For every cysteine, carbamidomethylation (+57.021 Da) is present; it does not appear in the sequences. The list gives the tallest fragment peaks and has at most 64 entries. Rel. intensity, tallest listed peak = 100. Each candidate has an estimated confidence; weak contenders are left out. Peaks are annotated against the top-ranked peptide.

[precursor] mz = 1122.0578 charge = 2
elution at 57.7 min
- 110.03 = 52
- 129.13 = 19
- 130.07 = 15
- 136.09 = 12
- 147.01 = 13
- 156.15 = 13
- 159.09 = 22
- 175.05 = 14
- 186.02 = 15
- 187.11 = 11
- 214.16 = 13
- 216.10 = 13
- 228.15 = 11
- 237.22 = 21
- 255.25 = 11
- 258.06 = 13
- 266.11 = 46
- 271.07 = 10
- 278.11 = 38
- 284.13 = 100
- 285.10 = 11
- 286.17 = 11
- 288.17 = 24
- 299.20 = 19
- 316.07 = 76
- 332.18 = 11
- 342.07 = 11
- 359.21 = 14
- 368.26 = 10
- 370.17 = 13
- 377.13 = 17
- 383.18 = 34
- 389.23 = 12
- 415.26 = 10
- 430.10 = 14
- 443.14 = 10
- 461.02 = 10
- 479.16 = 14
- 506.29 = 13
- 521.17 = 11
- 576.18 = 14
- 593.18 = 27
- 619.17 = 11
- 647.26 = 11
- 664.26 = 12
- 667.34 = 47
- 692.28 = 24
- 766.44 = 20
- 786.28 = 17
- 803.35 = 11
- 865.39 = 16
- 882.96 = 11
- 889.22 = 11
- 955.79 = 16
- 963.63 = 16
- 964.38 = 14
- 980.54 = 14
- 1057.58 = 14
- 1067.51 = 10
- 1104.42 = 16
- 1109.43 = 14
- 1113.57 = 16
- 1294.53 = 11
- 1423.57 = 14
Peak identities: {"147.01": "y1 +K", "284.13": "y2 +H", "383.18": "y3 +V", "667.34": "y6 +GNI", "766.44": "y7 +V", "865.39": "y8 +V", "980.54": "y9 +D", "1109.43": "y10 +E", "1294.53": "y12 +GK", "1423.57": "y13 +E", "882.96": "y16²⁺ +NVQ", "316.07": "b2 +WE", "479.16": "b3 +Y", "593.18": "b4 +N", "692.28": "b5 +V", "129.13": "y1-H2O", "266.11": "y2-H2O", "576.18": "b4-NH3", "803.35": "b6-NH3", "288.17": "a2", "664.26": "a5", "110.03": "imm. H", "136.09": "imm. Y"}
Possible identities:
1. WEYNVQEGKEDVVGNIVHK	99%
Chemical formula: C100H151N27O32
Calculated mass: 2242.1018 Da
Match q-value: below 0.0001
Neutral mass: 2242.101 Da

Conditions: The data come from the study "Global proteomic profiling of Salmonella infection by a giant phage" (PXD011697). The biological source of the sample is Salmonella phage SPN3US. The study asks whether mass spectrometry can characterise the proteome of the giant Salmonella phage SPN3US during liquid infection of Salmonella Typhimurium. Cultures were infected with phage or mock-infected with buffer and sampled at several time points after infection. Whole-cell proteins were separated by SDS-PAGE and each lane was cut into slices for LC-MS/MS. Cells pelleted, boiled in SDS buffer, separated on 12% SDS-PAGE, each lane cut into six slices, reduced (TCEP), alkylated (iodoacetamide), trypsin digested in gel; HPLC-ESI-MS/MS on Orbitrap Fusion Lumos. Digestion: trypsin. Instrument of acquisition: Orbitrap Fusion Lumos. The fragment scans are low resolution (about ±0.5 m/z).